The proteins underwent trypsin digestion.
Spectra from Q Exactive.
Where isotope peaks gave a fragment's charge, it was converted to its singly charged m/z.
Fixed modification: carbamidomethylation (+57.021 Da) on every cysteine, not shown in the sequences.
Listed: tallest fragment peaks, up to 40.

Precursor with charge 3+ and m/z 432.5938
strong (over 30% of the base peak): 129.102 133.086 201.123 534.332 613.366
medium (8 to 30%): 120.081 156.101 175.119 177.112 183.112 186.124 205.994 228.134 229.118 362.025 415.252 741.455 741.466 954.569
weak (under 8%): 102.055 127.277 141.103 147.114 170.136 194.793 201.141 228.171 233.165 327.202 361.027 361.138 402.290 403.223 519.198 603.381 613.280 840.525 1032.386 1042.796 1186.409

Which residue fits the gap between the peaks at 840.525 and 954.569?
The match is asparagine (N): gap 114.044, residue mass 114.043.

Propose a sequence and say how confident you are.
1) DIINVKPLIDR 99%

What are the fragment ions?
175.119,y(1)
201.123,a(2)
228.134,int(IN)
228.171,int(VK)
229.118,b(2)
327.202,int(INV)
534.332,y(9)²⁺
613.366,y(5)
741.466,y(6)
840.525,y(7)
954.569,y(8)